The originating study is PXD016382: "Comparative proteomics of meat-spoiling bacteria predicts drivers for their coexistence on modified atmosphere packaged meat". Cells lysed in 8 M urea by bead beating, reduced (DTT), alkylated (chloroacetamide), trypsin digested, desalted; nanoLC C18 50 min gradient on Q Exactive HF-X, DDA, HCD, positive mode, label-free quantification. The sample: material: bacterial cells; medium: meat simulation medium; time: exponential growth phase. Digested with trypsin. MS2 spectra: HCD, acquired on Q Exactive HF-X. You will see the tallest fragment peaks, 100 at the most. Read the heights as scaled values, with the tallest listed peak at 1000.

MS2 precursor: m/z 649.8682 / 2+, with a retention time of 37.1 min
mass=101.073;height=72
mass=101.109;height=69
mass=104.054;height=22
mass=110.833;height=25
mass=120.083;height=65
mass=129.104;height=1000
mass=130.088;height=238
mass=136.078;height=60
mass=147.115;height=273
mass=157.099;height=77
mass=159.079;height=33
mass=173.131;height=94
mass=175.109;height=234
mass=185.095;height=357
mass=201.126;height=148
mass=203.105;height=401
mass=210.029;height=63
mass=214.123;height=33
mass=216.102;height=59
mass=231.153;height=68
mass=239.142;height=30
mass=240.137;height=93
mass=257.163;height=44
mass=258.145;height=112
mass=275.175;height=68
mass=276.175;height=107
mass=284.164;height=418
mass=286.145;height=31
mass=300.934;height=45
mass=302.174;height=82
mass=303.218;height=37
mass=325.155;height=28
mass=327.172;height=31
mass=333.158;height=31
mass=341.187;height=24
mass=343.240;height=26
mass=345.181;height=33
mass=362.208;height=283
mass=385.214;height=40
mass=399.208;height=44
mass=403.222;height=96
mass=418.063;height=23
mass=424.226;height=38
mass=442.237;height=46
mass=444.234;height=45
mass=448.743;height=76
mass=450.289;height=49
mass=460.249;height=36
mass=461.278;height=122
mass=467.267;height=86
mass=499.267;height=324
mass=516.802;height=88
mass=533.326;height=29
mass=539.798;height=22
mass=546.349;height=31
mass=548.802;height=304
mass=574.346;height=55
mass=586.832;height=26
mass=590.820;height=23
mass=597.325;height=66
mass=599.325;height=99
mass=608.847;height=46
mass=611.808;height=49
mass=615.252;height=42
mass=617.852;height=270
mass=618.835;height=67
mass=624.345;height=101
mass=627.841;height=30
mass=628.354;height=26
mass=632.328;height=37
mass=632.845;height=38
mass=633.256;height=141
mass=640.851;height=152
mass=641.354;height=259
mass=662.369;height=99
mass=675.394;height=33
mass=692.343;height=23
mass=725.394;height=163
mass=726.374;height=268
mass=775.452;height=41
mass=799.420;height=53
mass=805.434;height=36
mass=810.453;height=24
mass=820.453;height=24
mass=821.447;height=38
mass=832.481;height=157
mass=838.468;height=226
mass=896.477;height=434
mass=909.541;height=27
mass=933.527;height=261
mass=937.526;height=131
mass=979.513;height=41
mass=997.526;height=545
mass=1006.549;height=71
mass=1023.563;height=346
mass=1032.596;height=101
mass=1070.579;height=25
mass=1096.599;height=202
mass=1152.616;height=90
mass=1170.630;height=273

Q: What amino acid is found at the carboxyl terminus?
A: Lysine [K].

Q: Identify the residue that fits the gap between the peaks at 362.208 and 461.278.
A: Observed difference: 99.070. Matching residue: valine (V). Residue mass: 99.068.

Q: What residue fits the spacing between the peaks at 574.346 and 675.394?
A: With a residue mass of 101.048, threonine (T) matches the gap of 101.048.

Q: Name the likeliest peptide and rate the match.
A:
- KFGQLTYVSQK: near certain

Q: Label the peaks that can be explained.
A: 101.073 [Imm-Q], 101.109 [a1], 120.083 [Imm-F], 129.104 [y1-H2O], 130.088 [y1-NH3], 136.078 [Imm-Y], 147.115 [y1], 257.163 [y2-H2O], 258.145 [y2-NH3], 275.175 [y2], 276.175 [b2], 333.158 [internal FGQ], 345.181 [y3-NH3], 362.208 [y3], 444.234 [b4-NH3], 461.278 [y4], 546.349 [a5], 574.346 [b5], 624.345 [y5], 641.354 [precursor-NH3^2], 675.394 [b6], 725.394 [y6], 820.453 [b7-H2O], 821.447 [y7-NH3], 937.526 [b8], 1006.549 [b9-H2O], 1023.563 [y9], 1152.616 [b10], 1170.630 [y10]

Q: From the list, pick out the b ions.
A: b2, b5, b6, b8 and b10.